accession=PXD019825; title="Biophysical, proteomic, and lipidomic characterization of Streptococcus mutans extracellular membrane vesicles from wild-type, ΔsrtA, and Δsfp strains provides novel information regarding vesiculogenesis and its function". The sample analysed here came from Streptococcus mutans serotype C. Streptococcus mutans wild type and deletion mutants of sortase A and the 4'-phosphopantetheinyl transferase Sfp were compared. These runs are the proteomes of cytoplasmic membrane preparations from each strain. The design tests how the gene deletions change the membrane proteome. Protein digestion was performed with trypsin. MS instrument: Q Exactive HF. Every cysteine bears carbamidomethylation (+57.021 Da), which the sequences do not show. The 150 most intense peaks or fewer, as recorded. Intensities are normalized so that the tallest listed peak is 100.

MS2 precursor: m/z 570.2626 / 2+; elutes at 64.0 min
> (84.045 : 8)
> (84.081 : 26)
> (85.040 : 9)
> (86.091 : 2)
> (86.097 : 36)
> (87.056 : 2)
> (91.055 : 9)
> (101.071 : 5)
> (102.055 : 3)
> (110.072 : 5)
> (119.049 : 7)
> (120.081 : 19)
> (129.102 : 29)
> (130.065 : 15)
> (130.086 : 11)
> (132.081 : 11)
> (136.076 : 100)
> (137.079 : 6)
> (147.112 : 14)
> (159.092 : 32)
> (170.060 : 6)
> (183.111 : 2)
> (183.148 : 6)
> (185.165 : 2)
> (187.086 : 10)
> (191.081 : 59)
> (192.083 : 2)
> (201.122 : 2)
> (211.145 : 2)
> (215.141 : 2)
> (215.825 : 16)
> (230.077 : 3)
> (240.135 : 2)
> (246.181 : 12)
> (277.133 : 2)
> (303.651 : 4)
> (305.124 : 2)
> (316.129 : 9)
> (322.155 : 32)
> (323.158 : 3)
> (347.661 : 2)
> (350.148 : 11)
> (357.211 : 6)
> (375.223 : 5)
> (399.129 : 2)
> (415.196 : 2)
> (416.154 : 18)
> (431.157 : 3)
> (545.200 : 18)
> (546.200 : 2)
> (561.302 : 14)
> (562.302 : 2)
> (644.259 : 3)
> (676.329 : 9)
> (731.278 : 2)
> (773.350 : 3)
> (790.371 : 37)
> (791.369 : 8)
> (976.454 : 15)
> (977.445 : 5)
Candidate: YWNDWEVK
Chance of being right: 99%
Formula: C55H70N12O15 | Error: +2.0 ppm | Protein's organism: Streptococcus mutans | Observed mass: 1138.511 Da
Ion assignments: 84.05 immonium E-H2O; 84.08 immonium K-NH3; 87.06 immonium N; 102.06 immonium E; 129.10 y1-H2O; 130.09 y1-NH3; 136.08 immonium Y; 137.08 immonium Y iso1; 147.11 y1; 159.09 immonium W; 230.08 internal ND; 246.18 y2; 316.13 internal WE; 322.16 a2; 323.16 a2 iso1; 350.15 b2; 357.21 y3-H2O; 375.22 y3; 415.20 internal WEV; 416.15 internal WND; 431.16 internal DWE; 545.20 internal NDWE; 546.20 internal NDWE iso1; 561.30 y4; 562.30 y4 iso1; 676.33 y5; 773.35 y6-NH3; 790.37 y6; 791.37 y6 iso1; 976.45 y7